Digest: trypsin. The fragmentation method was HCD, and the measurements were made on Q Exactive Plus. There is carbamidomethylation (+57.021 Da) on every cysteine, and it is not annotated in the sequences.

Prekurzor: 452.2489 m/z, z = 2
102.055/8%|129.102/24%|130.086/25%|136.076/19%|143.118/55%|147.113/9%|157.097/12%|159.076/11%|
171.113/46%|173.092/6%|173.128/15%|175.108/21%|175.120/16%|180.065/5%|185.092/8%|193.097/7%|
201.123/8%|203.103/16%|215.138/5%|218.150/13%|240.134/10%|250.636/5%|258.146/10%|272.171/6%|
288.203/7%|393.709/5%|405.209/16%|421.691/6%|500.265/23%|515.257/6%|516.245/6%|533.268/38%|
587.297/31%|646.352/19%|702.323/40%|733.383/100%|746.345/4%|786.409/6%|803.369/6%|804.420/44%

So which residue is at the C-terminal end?
Residue: arginine (R).

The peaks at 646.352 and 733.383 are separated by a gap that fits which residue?
Peak-to-peak difference 87.031; matches serine (S), residue mass 87.032.

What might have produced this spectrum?
VASLQTER, firm, 99%

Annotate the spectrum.
y(1): 175.120
y(3): 405.209
y(4): 533.268
y(5): 646.352
y(6): 733.383
y(7): 804.420
b(2): 171.113
b(3): 258.146
y(4)-18: 515.257
y(4)-17: 516.245
y(7)-18: 786.409
y(7)-18^2: 393.709
b(3)-18: 240.134
a(2): 143.118
internal-AS: 159.076
internal-SL-28: 173.128
internal-SL: 201.123
immonium E: 102.055

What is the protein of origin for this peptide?
Uncharacterized protein (AXG93_4242s1160, A0A176VVL7), residues 971 to 978 (other genes whose proteins hold it: 1).

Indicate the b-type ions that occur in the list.
b2 and b3.

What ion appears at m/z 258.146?
The identity of the m/z 258.146 peak is b(3): the first 3 residues (VAS), charge 1+.

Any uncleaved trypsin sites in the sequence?
None were missed.